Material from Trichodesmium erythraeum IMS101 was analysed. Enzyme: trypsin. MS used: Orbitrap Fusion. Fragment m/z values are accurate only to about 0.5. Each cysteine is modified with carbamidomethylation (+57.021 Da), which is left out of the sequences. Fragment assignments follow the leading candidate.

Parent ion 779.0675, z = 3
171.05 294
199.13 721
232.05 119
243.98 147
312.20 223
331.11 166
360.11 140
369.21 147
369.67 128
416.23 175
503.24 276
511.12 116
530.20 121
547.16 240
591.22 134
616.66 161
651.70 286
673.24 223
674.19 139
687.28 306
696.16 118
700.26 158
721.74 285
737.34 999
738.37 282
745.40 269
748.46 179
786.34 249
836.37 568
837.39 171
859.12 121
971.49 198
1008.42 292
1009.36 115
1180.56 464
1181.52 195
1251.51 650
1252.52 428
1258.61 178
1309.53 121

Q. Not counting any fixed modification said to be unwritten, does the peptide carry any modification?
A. The answer is no.

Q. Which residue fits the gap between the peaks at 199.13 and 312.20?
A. The spacing of 113.07 matches leucine or isoleucine (L/I), whose residue mass is 113.08.

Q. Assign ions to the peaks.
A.
* 232.05 = y2
* 416.23 = y4
* 503.24 = y5
* 737.34 = y7
* 836.37 = y8
* 1008.42 = y10
* 1180.56 = y12
* 591.22 = y12 2+
* 1251.51 = y13
* 199.13 = b2
* 312.20 = b3
* 971.49 = b9
* 171.05 = a2
* 369.21 = y7 2+ or y11-H2O 3+
* 738.37 = y7 M+1
* 837.39 = y8 M+1
* 1009.36 = y10 M+1
* 1181.52 = y12 M+1
* 1252.52 = y13 M+1

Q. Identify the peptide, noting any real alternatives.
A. VVIIDTSNEIAGDGDVPHSAIGR - near certain, 99%

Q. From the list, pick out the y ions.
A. y2, y4, y5, y7, y8, y10, y12 and y13.

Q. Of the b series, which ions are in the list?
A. b2, b3 and b9.

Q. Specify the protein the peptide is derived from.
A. Single-stranded nucleic acid binding R3H (Tery_3015, Q110A4), residues 155 to 177.

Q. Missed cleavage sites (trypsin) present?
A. Zero missed sites.